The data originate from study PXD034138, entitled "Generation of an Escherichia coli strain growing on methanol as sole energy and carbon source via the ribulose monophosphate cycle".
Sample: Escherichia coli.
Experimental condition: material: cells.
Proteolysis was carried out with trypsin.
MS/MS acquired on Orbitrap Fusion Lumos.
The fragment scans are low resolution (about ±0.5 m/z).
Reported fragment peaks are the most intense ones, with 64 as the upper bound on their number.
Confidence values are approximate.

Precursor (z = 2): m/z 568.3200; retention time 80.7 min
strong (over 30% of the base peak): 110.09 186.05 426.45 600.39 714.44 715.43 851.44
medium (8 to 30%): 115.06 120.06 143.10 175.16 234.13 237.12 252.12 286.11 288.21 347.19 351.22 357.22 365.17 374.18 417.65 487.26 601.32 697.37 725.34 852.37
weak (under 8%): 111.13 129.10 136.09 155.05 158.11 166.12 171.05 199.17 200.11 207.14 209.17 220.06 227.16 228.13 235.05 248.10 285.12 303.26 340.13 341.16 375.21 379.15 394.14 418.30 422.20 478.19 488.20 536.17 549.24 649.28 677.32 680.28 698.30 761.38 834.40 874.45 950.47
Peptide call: (carb)-AAVHNLLAQR - 90%
Chemical formula: C48H82N18O14
Monoisotopic mass: 1134.6258 Da
Mass error: -0.3 ppm
Intensity explained: 70%
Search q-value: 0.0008
Order not shown by the fragments: none
What each peak is:
mz,ion
110.09,H immonium
115.06,b1
175.16,y1
186.05,b2
286.11,y2-NH3
303.26,y2
357.22,y3-NH3
374.18,y3
375.21,y3 isotope
394.14,a4
422.20,b4
426.45,y7^2
487.26,y4
488.20,y4 isotope
536.17,b5
600.39,y5
601.32,y5 isotope
649.28,b6
697.37,y6-NH3
698.30,y6-NH3 isotope
714.44,y6
715.43,y6 isotope
834.40,y7-NH3
851.44,y7
852.37,y7 isotope
950.47,y8